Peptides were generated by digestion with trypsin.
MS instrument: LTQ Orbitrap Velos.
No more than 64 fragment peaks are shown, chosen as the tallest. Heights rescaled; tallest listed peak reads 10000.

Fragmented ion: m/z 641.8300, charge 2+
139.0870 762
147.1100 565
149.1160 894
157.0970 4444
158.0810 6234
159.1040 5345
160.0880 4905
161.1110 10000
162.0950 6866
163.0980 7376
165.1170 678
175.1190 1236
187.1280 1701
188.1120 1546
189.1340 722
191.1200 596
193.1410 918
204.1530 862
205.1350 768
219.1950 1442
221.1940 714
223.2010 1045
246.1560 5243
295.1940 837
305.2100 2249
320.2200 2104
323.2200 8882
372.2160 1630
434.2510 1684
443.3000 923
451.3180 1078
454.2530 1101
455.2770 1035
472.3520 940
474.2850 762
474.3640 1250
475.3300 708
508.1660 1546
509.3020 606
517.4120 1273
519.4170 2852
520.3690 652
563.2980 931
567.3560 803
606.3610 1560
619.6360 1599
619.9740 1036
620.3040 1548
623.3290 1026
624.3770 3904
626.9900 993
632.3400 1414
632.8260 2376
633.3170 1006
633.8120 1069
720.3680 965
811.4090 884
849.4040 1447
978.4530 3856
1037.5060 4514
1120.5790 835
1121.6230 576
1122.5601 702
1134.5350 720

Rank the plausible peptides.
[iTRAQ8plex]-EEFTPEAR (98%)

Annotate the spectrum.
175.1190	y(1)+
246.1560	y(2)+
305.2100	intact tag
434.2510	b(1)+
563.2980	b(2)+
632.8260	precursor-H2O++
633.3170	precursor-NH3++
720.3680	y(6)+
811.4090	b(4)+
849.4040	y(7)+
1037.5060	b(6)+

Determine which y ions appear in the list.
y1, y2, y6 and y7.